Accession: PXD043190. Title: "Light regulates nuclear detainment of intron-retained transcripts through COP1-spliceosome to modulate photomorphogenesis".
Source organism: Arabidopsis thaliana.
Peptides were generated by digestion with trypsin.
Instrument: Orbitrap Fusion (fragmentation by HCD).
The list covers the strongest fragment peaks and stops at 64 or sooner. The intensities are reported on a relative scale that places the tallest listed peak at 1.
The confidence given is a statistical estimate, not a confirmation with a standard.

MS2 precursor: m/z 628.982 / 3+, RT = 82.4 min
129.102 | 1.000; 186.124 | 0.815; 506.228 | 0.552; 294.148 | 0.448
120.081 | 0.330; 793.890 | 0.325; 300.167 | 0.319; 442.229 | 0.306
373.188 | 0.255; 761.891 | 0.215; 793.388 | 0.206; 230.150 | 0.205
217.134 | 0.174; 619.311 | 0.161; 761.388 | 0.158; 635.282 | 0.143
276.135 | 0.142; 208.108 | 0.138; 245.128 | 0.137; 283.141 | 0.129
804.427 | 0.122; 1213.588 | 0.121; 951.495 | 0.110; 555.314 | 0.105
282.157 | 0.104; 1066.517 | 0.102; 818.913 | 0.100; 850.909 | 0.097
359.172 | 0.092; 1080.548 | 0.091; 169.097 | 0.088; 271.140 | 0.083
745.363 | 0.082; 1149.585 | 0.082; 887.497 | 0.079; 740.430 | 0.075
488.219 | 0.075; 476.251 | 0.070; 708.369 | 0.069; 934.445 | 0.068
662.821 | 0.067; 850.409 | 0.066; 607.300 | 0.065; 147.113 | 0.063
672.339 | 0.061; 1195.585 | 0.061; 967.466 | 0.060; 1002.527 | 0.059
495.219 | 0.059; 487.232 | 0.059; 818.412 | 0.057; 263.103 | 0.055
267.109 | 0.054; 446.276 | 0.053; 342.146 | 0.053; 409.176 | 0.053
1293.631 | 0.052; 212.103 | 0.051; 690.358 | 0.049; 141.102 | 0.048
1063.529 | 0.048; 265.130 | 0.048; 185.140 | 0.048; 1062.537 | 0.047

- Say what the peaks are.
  [(129.102, "y1-H2O"), (186.124, "b2"), (506.228, "y4"), (294.148, "y2"), (120.081, "F immonium"), (793.890, "y13++ isotope"), (300.167, "b3"), (373.188, "PFQ internal"), (761.891, "y13-CH4SO++ isotope"), (793.388, "y13++"), (230.150, "y2-CH4SO"), (217.134, "PF-CO internal"), (619.311, "y5"), (761.388, "y13-CH4SO++"), (635.282, "PFQFD internal"), (276.135, "y2-H2O"), (245.128, "PF internal"), (283.141, "b3-NH3"), (804.427, "y7"), (1213.588, "y10"), (951.495, "y8"), (282.157, "b3-H2O"), (1066.517, "y9"), (818.913, "y14-CH4SO++ isotope"), (850.909, "y14++ isotope"), (359.172, "NPF internal"), (169.097, "b2-NH3"), (1149.585, "y10-CH4SO"), (740.430, "y7-CH4SO"), (488.219, "y4-H2O"), (476.251, "y8++"), (934.445, "b8"), (662.821, "y11-NH3++"), (850.409, "y14++"), (607.300, "y10++"), (147.113, "y1"), (672.339, "b6"), (1195.585, "y10-H2O"), (1002.527, "y9-CH4SO"), (487.232, "NPFQ internal"), (818.412, "y14-CH4SO++"), (263.103, "FD internal"), (409.176, "y3"), (212.103, "NP internal"), (690.358, "b12++")]

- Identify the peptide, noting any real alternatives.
  GKNPFQFDFGKLPDM[+15.9949]K (0.99)
Apparently also in the isolation window: VVDGAIGAEWLK (2+, m/z 629.34): b5 442.229, y3 446.276, b6 555.314, y8 887.497